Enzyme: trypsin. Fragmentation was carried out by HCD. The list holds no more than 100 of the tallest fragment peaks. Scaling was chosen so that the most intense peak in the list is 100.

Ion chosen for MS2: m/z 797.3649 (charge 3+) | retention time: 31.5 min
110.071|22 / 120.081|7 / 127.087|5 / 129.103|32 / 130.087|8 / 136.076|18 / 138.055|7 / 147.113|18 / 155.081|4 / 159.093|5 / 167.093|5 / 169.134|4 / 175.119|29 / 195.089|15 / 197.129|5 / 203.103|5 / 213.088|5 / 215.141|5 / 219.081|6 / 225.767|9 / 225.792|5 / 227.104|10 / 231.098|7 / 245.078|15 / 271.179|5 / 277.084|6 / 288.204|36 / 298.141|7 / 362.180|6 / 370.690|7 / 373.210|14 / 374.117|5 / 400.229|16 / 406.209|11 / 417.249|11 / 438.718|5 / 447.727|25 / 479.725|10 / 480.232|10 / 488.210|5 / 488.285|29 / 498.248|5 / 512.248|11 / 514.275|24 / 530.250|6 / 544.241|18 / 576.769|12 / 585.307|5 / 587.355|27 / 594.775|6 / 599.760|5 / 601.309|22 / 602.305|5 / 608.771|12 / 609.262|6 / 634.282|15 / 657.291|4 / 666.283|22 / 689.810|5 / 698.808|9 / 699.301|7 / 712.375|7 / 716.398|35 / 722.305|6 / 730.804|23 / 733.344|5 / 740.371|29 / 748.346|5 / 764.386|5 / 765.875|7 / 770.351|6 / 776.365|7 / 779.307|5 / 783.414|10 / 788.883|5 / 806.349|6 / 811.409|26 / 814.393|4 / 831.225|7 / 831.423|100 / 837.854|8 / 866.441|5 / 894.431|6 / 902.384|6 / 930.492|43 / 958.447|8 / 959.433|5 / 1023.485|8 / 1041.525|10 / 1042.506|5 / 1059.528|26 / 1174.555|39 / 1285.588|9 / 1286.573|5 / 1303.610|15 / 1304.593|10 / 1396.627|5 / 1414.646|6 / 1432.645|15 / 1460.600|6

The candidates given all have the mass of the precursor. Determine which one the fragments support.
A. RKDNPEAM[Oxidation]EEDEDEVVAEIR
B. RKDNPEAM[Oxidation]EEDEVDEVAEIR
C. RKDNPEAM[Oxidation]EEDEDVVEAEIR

B, sequence RKDNPEAM[Oxidation]EEDEVDEVAEIR. The matched b and y ions number 24 for A, 27 for B and 24 for C.

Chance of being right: 99%
Peaks accounted for: y7 (831.423), y8 (930.492), y10 (1174.555), y2 (288.204), y6 (716.398), b6 (740.371), y1 (175.119), y4 (488.285), y5 (587.355), y9 (1059.528), b7 (811.409), b4 (514.275), b12²⁺ (730.804), b11²⁺ (666.283), b9²⁺ (544.241), b3 (400.229), y11 (1303.610), y12 (1432.645), internal ED (245.078), b10²⁺ (608.771), b7²⁺ (406.209), y3 (417.249), y9-H2O (1041.525), internal PE (227.104), a7 (783.414), b8²⁺ (479.725), y11-H2O (1285.588), b8 (958.447), b9-CH4SO (1023.485), b14²⁺ (837.854), b6²⁺ (370.690), internal PEA (298.141), a6 (712.375), b15²⁺ (902.384), internal M[Oxidation]E (277.084), internal AM[Oxidation] (219.081), y12-H2O (1414.646), b6-NH3²⁺ (362.180), b12 (1460.600), y2-NH3 (271.179), y9-NH3 (1042.506), y11-NH3 (1286.573), b10-H2O²⁺ (599.760), y7-NH3 (814.393)